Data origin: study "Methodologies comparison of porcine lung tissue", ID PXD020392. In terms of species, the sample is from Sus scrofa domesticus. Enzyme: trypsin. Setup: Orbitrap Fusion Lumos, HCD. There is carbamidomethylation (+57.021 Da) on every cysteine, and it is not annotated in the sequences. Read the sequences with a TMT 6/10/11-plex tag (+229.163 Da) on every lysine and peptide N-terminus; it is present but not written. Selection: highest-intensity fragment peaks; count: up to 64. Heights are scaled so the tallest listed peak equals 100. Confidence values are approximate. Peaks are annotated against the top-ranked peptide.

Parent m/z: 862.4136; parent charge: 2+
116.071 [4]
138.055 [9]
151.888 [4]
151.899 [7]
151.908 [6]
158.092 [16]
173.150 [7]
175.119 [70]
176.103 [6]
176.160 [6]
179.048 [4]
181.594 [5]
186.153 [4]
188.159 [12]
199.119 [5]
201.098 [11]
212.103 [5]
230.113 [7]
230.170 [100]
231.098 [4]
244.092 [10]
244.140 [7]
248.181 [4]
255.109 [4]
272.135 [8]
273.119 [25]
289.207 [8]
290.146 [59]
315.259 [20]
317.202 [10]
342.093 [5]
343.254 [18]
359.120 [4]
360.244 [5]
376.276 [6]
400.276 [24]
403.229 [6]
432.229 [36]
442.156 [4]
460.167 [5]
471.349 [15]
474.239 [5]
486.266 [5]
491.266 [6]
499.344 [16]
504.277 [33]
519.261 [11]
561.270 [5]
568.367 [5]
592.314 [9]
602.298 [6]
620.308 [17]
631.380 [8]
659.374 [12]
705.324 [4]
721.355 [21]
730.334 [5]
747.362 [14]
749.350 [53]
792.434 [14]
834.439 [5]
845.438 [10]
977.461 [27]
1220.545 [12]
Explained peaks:
  175.119 y1 +R
  290.146 y2 +N(+0.98)
  403.229 y3 +I
  504.277 y4 +T
  747.362 y6 +QD
  317.202 b1 +S
  432.229 b2 +D
  519.261 b3 +S
  620.308 b4 +T
  749.350 b5 +E
  977.461 b7 +ID
  1220.545 b9 +QD
  158.092 y1-NH3
  272.135 y2-H2O
  273.119 y2-NH3
  486.266 y4-H2O
  730.334 y6-NH3
  602.298 b4-H2O
  289.207 a1
  491.266 a3
  592.314 a4
  721.355 a5
  231.098 internal-TE
  244.092 internal-DQ
  359.120 internal-DQD
  460.167 internal-DQDT
  230.170 intact tag
Peptide candidates:
- SDSTEIDQDTIN(+0.98)R (very high, 99%)
Modifications: deamidation on N12; Elemental formula: C66[13C]4H115N18[15N]O31; Calculated monoisotopic mass: 1722.8111 Da; Share of listed intensity explained: 66%; Cleavages seen: 10 of 12; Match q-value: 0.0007; Neutral mass: 1722.813 Da